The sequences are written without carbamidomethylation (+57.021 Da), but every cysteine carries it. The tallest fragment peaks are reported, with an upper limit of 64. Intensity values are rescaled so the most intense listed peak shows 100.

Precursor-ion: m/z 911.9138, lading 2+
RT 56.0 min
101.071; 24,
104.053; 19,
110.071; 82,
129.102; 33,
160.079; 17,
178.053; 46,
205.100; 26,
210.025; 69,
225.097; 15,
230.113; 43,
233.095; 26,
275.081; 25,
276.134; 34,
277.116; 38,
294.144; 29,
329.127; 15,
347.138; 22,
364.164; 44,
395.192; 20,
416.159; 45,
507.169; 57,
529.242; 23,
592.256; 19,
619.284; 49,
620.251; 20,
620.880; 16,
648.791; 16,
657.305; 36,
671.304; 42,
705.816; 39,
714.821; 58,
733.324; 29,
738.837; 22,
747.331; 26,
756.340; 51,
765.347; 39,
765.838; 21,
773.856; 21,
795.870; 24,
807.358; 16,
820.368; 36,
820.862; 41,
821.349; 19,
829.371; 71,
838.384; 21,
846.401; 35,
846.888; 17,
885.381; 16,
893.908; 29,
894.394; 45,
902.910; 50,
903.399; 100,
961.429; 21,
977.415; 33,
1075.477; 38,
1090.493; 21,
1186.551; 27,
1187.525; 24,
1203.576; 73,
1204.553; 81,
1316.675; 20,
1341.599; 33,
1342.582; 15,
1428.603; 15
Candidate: MTNCIKNDLNHSTQF, 99%
Formula: C75H119N23O26S2
Calculated mass: 1821.8138 Da
Precursor error: -0.4 ppm
Bond coverage: 13 of 14
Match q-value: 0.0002
Source protein: AP-1 complex subunit gamma-1 (AP1G1, O43747)
Organism: Homo sapiens
Order not shown by the fragments: M1-T2
Peak identities: immonium Q at 101.071, immonium M at 104.053, immonium H at 110.071, a2 at 205.100, internal HS at 225.097, internal TQ at 230.113, b2 at 233.095, internal NC at 275.081, y2-H2O at 276.134, y2-NH3 at 277.116, y2 at 294.144, b3-H2O at 329.127, b3 at 347.138, y3 at 395.192, b4 at 507.169, y9-H2O²⁺ at 529.242, a5 at 592.256, y5 at 619.284, b5 at 620.251, b11²⁺ at 671.304, b12-H2O²⁺ at 705.816, b12²⁺ at 714.821, y6 at 733.324, y12²⁺ at 738.837, b13-H2O²⁺ at 756.340, b13²⁺ at 765.347, y13²⁺ at 795.870, b14-H2O²⁺ at 820.368, b14-NH3²⁺ at 820.862, b14²⁺ at 829.371, y7 at 846.401, precursor-H2O²⁺ at 902.910, precursor-NH3²⁺ at 903.399, y8 at 961.429, b8 at 977.415, y9 at 1075.477, b9 at 1090.493, b10-NH3 at 1187.525, y10 at 1203.576, b10 at 1204.553, b11 at 1341.599

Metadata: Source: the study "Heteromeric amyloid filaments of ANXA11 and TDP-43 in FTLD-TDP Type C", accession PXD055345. This sample is of Homo sapiens origin. The sample: material: prefrontal cortex, sarkosyl-insoluble filament extract; clinical group: FTLD-TDP type C; extract: sarkosyl-insoluble, chymotrypsin digest; fraction: 3. The enzyme used for digestion was chymotrypsin. Instrument: Q Exactive Plus; fragmentation: HCD.